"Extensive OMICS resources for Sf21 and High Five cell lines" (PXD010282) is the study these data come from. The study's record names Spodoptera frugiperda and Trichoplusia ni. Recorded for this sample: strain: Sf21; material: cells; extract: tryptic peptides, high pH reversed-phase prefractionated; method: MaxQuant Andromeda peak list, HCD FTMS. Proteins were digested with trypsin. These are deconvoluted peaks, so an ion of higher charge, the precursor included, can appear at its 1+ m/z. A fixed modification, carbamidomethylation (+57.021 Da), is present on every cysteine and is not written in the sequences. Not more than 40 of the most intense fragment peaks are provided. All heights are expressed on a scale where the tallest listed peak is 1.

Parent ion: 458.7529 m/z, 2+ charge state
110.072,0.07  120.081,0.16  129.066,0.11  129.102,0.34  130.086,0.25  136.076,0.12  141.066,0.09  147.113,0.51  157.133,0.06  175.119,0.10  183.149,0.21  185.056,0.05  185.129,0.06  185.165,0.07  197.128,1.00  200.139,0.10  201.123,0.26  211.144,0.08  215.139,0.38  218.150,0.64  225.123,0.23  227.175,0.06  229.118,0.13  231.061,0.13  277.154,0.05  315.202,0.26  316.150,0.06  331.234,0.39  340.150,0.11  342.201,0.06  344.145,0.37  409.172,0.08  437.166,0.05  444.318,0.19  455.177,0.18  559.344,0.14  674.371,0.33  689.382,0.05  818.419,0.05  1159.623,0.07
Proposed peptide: ELDDILAK - 99%
Theoretical neutral mass: 915.4913 Da | Mass error: -0.1 ppm | Bond coverage: 6 of 7 | Observed mass: 915.491 Da
Assigned peaks: 129.102 (y1-H2O), 130.086 (y1-NH3), 147.113 (y1), 157.133 (int. LA-CO), 185.129 (int. LA), 200.139 (y2-H2O), 201.123 (y2-NH3), 215.139 (a2), 218.150 (y2), 225.123 (b2-H2O), 227.175 (int. IL), 229.118 (int. LD), 231.061 (int. DD), 331.234 (y3), 340.150 (b3-H2O), 342.201 (int. DIL), 344.145 (int. LDD), 444.318 (y4), 455.177 (b4-H2O), 559.344 (y5), 674.371 (y6)